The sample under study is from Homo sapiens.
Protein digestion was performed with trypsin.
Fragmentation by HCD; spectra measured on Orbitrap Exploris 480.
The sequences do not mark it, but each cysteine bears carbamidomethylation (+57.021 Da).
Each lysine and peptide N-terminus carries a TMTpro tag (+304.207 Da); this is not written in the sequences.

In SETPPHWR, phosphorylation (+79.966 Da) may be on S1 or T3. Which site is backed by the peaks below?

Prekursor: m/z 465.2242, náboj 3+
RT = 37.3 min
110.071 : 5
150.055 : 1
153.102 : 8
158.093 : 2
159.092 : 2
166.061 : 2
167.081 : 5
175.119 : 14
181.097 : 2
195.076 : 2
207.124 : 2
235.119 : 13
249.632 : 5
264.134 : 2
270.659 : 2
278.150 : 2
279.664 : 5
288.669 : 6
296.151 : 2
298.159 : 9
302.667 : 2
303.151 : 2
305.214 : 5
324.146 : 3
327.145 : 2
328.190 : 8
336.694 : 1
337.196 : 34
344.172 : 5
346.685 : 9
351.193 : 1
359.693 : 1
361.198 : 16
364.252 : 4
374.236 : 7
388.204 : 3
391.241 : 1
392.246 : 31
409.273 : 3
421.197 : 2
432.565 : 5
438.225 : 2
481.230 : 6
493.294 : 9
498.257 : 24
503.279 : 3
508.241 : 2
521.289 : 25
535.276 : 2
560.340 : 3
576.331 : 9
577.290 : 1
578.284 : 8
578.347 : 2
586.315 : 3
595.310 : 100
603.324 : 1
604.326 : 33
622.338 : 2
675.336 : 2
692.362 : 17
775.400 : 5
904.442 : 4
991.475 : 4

The evidence from b1 at 392.246 and b2 at 521.289 fits T3 and not S1. The site of modification is T3; the peptide is SET[Phospho]PPHWR.

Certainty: 0.99
Peak assignments: 110.07 imm. H, 158.09 y1-NH3, 159.09 imm. W, 175.12 y1, 207.12 int. PH-CO, 235.12 int. PH, 249.63 y3^2+, 296.15 int. HW-CO, 298.16 y4^2+, 305.21 whole tag, 324.15 int. HW, 344.17 y2-NH3, 346.69 y5^2+, 361.20 y2, 364.25 a1, 388.20 y6-H3PO4^2+, 392.25 b1, 421.20 int. PHW, 432.57 precursor-H3PO4^3+, 481.23 y3-NH3, 493.29 a2, 498.26 y3, 503.28 b2-H2O, 521.29 b2, 578.28 y4-NH3, 595.31 y4, 604.33 b3-H3PO4, 675.34 y5-NH3, 692.36 y5, 775.40 y6-H3PO4, 904.44 y7-H3PO4